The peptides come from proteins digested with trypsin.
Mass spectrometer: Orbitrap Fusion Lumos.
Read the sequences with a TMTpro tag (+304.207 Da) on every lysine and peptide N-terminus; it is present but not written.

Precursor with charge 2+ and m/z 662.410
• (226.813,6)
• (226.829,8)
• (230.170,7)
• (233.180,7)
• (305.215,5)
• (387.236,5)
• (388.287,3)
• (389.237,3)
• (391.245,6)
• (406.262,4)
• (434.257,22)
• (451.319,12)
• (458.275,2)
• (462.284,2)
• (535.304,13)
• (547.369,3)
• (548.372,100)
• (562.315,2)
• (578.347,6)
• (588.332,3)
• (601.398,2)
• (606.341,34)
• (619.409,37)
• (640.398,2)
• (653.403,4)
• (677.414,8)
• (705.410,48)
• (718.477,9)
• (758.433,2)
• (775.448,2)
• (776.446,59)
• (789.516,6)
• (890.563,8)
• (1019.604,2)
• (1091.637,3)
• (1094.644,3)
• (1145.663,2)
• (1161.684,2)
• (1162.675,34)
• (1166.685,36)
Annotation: y1 451.32, y2 548.37, y3 619.41, y4 718.48, y5 789.52, y6 890.56, b1 434.26, b2 535.30, b3 606.34, b4 705.41, b5 776.45, y3-H2O 601.40, b3-H2O 588.33, b5-H2O 758.43, a1 406.26, a3 578.35, a4 677.41, parent-H2O^2 653.40, cleaved tag 305.22
Matches:
- Q(+0.98)TAVAPK - 0.99
Modifications: deamidation on Q1
Theoretical neutral mass: 1322.8055 Da
Bond coverage: 6 of 6
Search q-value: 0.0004
Measured neutral mass: 1322.805 Da
Order not shown by the fragments: none